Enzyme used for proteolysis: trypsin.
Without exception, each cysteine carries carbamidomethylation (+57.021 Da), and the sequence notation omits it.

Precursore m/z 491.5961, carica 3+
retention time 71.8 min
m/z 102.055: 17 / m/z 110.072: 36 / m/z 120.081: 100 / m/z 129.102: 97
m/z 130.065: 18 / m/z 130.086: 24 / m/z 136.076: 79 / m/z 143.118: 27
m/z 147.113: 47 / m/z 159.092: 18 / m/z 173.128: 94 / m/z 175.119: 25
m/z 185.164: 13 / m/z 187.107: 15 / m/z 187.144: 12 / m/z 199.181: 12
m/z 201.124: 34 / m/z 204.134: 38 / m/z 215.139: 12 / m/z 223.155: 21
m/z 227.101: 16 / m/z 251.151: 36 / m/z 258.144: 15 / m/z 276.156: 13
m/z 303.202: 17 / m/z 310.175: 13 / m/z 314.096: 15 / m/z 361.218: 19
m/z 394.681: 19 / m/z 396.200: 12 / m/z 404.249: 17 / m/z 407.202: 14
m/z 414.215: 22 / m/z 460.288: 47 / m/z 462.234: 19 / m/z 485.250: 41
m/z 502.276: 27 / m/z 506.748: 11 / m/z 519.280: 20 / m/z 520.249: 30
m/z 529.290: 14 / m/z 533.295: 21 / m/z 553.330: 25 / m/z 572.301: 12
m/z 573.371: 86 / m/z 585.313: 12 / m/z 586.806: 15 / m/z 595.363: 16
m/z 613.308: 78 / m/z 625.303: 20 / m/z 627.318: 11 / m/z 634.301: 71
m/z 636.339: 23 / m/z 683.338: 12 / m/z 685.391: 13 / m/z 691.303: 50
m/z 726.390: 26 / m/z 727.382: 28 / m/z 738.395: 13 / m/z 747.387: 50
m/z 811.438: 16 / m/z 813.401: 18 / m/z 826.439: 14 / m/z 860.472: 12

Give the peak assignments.
m/z 147.113: y1 +K
m/z 204.134: y2 +G
m/z 303.202: y3 +V
m/z 404.249: y4 +T
m/z 519.280: y5 +D
m/z 634.301: y6 +D
m/z 747.387: y7 +I
m/z 860.472: y8 +I
m/z 251.151: b2 +HI
m/z 414.215: b3 +Y
m/z 485.250: b4 +A
m/z 613.308: b5 +Q
m/z 726.390: b6 +I
m/z 129.102: y1-H2O
m/z 130.086: y1-NH3
m/z 187.107: y2-NH3
m/z 396.200: b3-H2O
m/z 223.155: a2
m/z 585.313: a5
m/z 258.144: TVG internal
m/z 110.072: imm. H
m/z 136.076: imm. Y

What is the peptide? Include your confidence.
HIYAQIIDDTVGK (confidence 0.99)

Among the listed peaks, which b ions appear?
b2, b3, b4, b5 and b6.

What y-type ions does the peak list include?
y1, y2, y3, y4, y5, y6, y7 and y8.